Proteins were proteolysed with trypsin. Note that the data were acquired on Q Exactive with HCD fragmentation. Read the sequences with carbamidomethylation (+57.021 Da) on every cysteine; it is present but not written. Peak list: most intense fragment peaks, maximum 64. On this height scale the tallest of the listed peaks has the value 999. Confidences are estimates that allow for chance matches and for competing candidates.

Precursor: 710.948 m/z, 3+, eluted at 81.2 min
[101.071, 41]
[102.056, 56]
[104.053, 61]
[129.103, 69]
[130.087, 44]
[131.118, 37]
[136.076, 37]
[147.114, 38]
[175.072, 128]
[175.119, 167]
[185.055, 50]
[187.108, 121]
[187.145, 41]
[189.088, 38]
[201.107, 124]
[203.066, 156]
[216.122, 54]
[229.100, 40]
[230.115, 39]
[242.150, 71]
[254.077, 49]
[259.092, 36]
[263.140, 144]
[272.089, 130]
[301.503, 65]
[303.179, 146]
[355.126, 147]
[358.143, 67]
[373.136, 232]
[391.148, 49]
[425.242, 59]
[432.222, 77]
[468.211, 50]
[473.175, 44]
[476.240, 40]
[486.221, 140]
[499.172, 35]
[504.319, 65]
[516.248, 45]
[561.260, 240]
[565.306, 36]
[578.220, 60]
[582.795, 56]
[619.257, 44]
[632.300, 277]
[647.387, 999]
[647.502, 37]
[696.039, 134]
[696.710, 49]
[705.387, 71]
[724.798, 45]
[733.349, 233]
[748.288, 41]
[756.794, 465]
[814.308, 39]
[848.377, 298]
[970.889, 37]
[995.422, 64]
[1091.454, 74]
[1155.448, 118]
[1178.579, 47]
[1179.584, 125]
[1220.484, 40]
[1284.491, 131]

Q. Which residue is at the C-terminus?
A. It is arginine (R).

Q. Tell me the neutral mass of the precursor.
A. 2129.822 Da, the result of (m/z minus 1.00728) times 3.

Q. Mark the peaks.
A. 175.119: y1; 303.179: y2; 432.222: y3; 561.260: y4; 632.300: y5; 733.349: y6; 848.377: y7; 995.422: y8; 1155.448: y9; 578.220: y9^2+; 1284.491: y10; 756.794: y12^2+; 814.308: y13^2+; 203.066: b2; 391.148: b4; 619.257: b6; 1220.484: y10-64; 724.798: y12-64^2+; 748.288: y12-17^2+; 185.055: b2-18; 272.089: b3-18; 373.136: b4-18; 486.221: b5-18; 175.072: a2; 189.088: int ST; 201.107: int PM-28; 229.100: int PM; 259.092: int EE; 358.143: int PME; 473.175: int DPME; 101.071: imm Q; 102.056: imm E; 104.053: imm M

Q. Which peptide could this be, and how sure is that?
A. DSSTLDPMECM[+15.9949]DTAEEQR
Estimated confidence: 0.99

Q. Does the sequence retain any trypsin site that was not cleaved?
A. No site was missed.